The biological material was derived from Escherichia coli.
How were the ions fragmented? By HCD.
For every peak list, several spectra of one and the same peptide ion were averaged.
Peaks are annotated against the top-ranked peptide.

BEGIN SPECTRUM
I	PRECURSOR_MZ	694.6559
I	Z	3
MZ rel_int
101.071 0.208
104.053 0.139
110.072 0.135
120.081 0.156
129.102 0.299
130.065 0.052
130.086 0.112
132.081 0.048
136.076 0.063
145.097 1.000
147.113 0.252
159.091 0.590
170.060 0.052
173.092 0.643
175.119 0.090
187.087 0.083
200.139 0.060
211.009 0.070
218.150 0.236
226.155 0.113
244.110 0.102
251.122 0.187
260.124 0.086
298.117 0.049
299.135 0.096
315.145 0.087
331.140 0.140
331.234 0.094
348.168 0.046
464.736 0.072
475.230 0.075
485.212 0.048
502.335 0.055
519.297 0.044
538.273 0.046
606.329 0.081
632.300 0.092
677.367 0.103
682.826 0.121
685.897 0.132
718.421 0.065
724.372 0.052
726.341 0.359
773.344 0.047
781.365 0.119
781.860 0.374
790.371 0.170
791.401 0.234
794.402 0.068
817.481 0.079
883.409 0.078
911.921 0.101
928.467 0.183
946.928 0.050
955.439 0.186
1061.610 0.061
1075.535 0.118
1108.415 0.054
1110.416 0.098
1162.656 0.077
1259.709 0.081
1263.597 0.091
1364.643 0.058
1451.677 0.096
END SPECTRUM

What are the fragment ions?
147.113 = y1, 218.150 = y2, 331.234 = y3, 519.297 = y5, 606.329 = y6, 677.367 = y7, 791.401 = y8, 928.467 = y9, 464.736 = y9++, 1075.535 = y10, 538.273 = y10++, 1263.597 = y12, 632.300 = y12++, 1364.643 = y13, 682.826 = y13++, 1451.677 = y14, 726.341 = y14++, 790.371 = y15++, 883.409 = y16++, 911.921 = y17++, 955.439 = y18++, 173.092 = b2, 260.124 = b3, 129.102 = y1-H2O, 130.086 = y1-NH3, 200.139 = y2-H2O, 781.365 = y15-H2O++, 781.860 = y15-NH3++, 946.928 = y18-NH3++, 299.135 = b4-H2O, 485.212 = b5-H2O, 145.097 = a2, 244.110 = internal-GW, 315.145 = internal-WQ, 331.140 = internal-SGW, 101.071 = imm(Q), 104.053 = imm(M), 110.072 = imm(H), 120.081 = imm(F), 159.091 = imm(W)

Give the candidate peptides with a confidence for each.
#1 TASGWQSTGMFHNASGMLAK	0.99

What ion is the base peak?
Ion a2 is the peak at m/z 145.097: the first 2 residues (TA), charge 1+, minus CO.

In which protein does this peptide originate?
Trimethylamine-N-oxide reductase 1 (torA, P33225), residues 156 to 175.

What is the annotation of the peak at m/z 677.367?
m/z 677.367 represents y7, namely the last 7 residues (ASGMLAK), charge 1+.